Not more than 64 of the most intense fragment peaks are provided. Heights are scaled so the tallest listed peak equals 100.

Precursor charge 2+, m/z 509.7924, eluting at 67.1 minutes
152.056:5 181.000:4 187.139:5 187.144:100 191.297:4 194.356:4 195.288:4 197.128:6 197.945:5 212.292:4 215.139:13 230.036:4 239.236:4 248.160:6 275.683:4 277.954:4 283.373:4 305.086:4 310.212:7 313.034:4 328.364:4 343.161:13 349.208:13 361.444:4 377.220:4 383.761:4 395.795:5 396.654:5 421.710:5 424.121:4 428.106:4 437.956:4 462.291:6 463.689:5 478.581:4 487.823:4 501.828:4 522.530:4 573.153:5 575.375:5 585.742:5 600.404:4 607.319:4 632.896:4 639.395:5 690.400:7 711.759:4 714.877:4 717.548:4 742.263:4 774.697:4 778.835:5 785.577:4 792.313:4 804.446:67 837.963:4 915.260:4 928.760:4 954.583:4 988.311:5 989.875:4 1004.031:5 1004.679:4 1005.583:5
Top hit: TINDLLTTK (very high, 99%)
Mods: none | Explained intensity: 50% | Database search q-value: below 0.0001 | Protein match: cysteine--tRNA ligase (CHLRE_01g069472v5, A0A2K3E8I8) | Position in protein: 493-501 | Precursor neutral mass: 1017.570 Da | Residues the ladder does not order: T1-I2, T8-K9
Fragment assignments: {"187.144": "a2", "804.446": "y7", "349.208": "y3", "343.161": "IND internal", "215.139": "b2", "690.400": "y6", "197.128": "b2-H2O", "462.291": "y4", "248.160": "y2", "575.375": "y5"}

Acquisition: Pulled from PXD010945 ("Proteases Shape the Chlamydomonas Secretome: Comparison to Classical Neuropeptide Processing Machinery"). This one is from Chlamydomonas reinhardtii. Experimental condition: material: soluble secretome of mating gametes; extract: SDS-PAGE gel slice, tryptic digest. Protein digestion was performed with trypsin. Spectra from Orbitrap Fusion.